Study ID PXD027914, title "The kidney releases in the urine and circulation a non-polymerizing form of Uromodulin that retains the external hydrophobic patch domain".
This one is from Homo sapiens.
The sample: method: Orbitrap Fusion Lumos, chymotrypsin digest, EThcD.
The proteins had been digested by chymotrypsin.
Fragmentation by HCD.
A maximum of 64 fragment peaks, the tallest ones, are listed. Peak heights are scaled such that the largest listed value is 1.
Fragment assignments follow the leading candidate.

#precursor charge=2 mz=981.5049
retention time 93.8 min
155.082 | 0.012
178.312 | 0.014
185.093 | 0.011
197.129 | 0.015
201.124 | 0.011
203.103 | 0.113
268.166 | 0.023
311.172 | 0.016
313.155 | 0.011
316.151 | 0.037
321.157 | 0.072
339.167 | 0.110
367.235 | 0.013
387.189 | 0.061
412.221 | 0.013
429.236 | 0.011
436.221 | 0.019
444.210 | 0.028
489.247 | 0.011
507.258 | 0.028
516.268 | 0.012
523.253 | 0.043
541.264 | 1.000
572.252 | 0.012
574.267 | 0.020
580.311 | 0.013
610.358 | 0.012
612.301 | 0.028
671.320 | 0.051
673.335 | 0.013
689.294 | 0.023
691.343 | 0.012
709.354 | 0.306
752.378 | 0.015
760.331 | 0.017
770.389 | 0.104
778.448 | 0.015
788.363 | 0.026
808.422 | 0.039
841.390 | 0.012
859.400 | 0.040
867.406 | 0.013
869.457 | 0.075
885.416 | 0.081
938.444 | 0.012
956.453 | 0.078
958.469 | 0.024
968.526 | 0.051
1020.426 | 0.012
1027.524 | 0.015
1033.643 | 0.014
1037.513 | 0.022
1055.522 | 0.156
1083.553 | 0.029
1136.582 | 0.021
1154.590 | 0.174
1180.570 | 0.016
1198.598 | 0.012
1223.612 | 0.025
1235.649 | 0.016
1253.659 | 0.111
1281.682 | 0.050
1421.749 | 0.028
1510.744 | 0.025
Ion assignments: 203.103 y(2) +PS | 387.189 y(4) +PS | 444.210 y(5) +G | 541.264 y(6) +P | 612.301 y(7) +A | 709.354 y(8) +P | 808.422 y(9) +V | 610.358 b(7) | 770.389 b(8) +C[+57.0215] | 869.457 b(9) +V | 968.526 b(10) +V | 1083.553 b(11) +D | 1154.590 b(12) +A | 1253.659 b(13) +V | 1421.749 b(15) +PA | 185.093 y(2)-H2O | 523.253 y(6)-H2O | 691.343 y(8)-H2O | 752.378 b(8)-H2O | 1136.582 b(12)-H2O | 1235.649 b(13)-H2O | 155.082 PG internal | 197.129 VP internal | 268.166 PVA internal | 339.167 PGPS internal | 367.235 VPVA internal | 412.221 PVAGS internal | 436.221 PGPSP internal | 507.258 PAPGPS internal | 572.252 PVAGSC[+57.0215] internal
Likeliest peptide: VVPVAGSC[+57.0215]VVDAVPAPGPSPS, 99%
Modifications: carbamidomethylation on C8
Formula: C86H140N22O28S
Error: +1.2 ppm
Cleavages seen: 12 of 20
Species: Homo sapiens
Peptide ends: one end was not made by the enzyme